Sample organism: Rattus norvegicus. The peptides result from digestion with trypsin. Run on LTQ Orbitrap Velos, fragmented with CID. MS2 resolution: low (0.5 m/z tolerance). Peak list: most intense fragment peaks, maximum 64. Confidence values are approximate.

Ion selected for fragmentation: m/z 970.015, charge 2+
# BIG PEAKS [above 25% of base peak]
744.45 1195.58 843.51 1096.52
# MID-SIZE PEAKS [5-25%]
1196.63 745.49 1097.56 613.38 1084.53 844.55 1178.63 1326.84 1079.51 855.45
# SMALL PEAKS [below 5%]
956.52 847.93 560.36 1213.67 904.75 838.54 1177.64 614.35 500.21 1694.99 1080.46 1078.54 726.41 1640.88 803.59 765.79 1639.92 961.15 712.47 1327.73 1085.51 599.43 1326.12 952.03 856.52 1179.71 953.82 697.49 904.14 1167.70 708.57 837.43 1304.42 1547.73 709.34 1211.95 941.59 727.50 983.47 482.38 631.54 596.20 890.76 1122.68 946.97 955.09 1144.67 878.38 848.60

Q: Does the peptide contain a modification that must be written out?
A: No modification to report.

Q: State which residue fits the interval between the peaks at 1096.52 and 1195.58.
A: The gap is 99.06, which matches valine (V), residue mass 99.07.

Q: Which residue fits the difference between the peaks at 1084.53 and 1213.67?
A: The spacing comes out at 129.14. That corresponds to glutamate (E), residue mass 129.04.

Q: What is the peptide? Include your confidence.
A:
#1 NANPSELEQIVPSPAFIL (confident, 99%)

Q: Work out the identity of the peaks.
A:
* 560.36 = y5
* 613.38 = b6
* 614.35 = b6 M+1
* 744.45 = y7
* 745.49 = y7 M+1
* 838.54 = b8-NH3
* 843.51 = y8
* 844.55 = y8 M+1
* 855.45 = b8
* 856.52 = b8 M+1
* 956.52 = y9
* 961.15 = prec-H2O++
* 983.47 = b9
* 1078.54 = b10-H2O
* 1079.51 = b10-NH3
* 1080.46 = b10-NH3 M+1
* 1084.53 = y10
* 1085.51 = y10 M+1
* 1096.52 = b10
* 1097.56 = b10 M+1
* 1177.64 = b11-H2O
* 1178.63 = b11-NH3
* 1179.71 = b11-NH3 M+1
* 1195.58 = b11
* 1213.67 = y11
* 1326.84 = y12
* 1327.73 = y12 M+1
* 1639.92 = y15
* 1640.88 = y15 M+1
* 1694.99 = b16

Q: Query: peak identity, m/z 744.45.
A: The signal at m/z 744.45 is annotated y7: the last 7 residues (PSPAFIL), charge 1+.

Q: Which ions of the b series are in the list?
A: b6, b8, b9, b10, b11 and b16.

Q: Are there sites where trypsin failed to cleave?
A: No missed cleavages.